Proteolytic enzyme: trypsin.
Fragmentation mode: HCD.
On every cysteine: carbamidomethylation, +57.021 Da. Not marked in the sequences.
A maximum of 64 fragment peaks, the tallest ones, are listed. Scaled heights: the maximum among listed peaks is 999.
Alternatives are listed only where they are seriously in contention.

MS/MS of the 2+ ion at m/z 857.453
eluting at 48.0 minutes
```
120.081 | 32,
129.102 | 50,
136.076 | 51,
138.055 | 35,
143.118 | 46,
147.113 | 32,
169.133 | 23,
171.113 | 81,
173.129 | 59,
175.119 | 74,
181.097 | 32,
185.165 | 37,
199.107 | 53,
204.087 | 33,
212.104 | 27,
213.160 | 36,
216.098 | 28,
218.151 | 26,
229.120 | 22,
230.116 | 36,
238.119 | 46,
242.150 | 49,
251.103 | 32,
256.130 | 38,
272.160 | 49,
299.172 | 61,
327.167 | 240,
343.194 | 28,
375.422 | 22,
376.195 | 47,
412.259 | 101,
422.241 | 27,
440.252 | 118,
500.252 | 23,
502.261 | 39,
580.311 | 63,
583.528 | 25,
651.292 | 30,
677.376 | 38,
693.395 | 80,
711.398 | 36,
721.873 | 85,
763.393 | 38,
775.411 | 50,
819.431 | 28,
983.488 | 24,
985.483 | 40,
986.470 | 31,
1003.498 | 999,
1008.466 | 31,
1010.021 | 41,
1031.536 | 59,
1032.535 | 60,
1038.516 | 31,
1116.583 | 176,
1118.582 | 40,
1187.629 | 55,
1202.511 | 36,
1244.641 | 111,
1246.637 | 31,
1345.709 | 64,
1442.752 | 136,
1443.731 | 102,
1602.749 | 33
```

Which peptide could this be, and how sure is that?
GLTPTGALPMGTLQGGSR (confidence 99%)

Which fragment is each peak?
a2 143.118 | b2 171.113 | y1 175.119 | int. TP-H2O 181.097 | int. TP 199.107 | int. TGA-H2O 212.104 | int. TGA 230.116 | int. PTG-H2O 238.119 | int. LQ 242.150 | int. PTG 256.130 | b3 272.160 | int. LQG 299.172 | int. PTGA 327.167 | y4 376.195 | int. PTGAL 440.252 | int. PMGTL 500.252 | y10^2+ 502.261 | b7-H2O 580.311 | b8-H2O 693.395 | b8 711.398 | y15^2+ 721.873 | y16-H2O^2+ 763.393 | y8 775.411 | y10-H2O 985.483 | y10-NH3 986.470 | y10 1003.498 | y11 1116.583 | y12 1187.629 | y13 1244.641 | y14 1345.709 | y15 1442.752

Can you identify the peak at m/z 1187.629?
At m/z 1187.629: y12, corresponding to the last 12 residues (ALPMGTLQGGSR), charge 1+.